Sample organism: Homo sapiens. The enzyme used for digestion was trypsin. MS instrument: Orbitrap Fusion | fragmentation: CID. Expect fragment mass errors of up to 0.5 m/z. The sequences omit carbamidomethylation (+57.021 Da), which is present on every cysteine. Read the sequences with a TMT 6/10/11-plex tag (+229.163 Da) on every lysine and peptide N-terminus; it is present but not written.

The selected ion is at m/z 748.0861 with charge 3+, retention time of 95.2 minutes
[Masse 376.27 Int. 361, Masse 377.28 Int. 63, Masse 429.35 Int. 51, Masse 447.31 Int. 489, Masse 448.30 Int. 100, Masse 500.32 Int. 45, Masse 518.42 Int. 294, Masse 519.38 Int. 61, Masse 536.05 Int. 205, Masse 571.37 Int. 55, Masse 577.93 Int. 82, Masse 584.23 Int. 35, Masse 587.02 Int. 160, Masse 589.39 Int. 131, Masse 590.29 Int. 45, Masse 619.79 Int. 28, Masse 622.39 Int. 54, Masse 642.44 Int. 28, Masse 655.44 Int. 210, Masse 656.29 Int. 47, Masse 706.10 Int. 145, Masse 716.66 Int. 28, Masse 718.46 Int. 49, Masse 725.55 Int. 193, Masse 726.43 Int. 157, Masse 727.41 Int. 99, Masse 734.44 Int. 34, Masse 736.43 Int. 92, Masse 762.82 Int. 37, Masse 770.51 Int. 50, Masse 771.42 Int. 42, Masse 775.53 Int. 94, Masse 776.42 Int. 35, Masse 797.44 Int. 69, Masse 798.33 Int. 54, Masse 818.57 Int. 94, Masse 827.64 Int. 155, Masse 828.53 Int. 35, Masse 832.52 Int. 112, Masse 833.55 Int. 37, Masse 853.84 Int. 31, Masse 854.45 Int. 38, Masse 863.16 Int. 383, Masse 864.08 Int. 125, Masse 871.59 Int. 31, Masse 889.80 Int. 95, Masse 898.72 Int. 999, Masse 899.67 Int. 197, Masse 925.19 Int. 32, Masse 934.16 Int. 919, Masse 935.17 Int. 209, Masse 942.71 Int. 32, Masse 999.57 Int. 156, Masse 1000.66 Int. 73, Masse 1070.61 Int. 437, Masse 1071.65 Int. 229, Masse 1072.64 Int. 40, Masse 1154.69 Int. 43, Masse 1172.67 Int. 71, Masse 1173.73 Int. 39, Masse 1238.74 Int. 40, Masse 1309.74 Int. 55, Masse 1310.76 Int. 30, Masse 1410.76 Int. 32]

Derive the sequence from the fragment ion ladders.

The precursor ion (m/z 748.0861, charge 3+) has a neutral mass of 2241.236 Da.

Here is the y series, read from the C-terminus and starting from water plus a proton (19.018):
y1 376.27: +357.25 = K(+229.16)
y2 447.31: +71.04 = A
y3 518.42: +71.11 = A
y4 589.39: +70.97 = A
y5 718.46: +129.07 = E
y6 775.53: +57.07 = G
y7 832.52: +56.99 = G
y 1172.67: +340.15 = an open gap
From the end of the y ladder to the whole peptide (MH+): 1069.57 = an open gap

Here is the b series, read from the N-terminus and starting from a proton (1.007):
b 642.44: +641.43 = an open gap
b 770.51: +128.07 = Q
b 871.59: +101.08 = T
b 999.57: +127.98 = Q
b 1070.61: +71.04 = A
b 1238.74: +168.13 = possibly A + P
b 1309.74: +71.00 = A
b 1410.76: +101.02 = T

These singly charged ions give only part of the sequence: (641.43 Da)QTQA(168.13 Da)ATGGEAAAK.

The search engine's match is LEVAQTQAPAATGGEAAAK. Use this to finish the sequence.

641.43 = [+229.1629]-LEVA (calculated 641.395)
168.13 = PA (calculated 168.090)
Whole peptide: calculated 2241.237 Da, measured 2241.236.

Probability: 99%
Marked peaks:
  376.27 y1
  377.28 y1 iso1
  429.35 y2-H2O
  447.31 y2
  448.30 y2 iso1
  518.42 y3
  519.38 y3 iso1
  536.05 b8++
  577.93 y11-H2O++
  587.02 y11++
  589.39 y4
  590.29 y4 iso1
  619.79 b10++
  622.39 y12++
  642.44 b4
  655.44 b11++
  706.10 b12++
  718.46 y5
  725.55 b13-H2O++
  734.44 b13++
  762.82 b14++
  770.51 b5
  775.53 y6
  776.42 y6 iso1
  818.57 b15-H2O++
  827.64 b15++ or y16-H2O++
  832.52 y7
  833.55 y7 iso1
  863.16 b16++
  871.59 b6
  898.72 b17++
  934.16 b18++
  999.57 b7
  1000.66 b7 iso1
  1070.61 b8
  1071.65 b8 iso1
  1172.67 y11
  1173.73 y11 iso1
  1238.74 b10
  1309.74 b11
  1310.76 b11 iso1
  1410.76 b12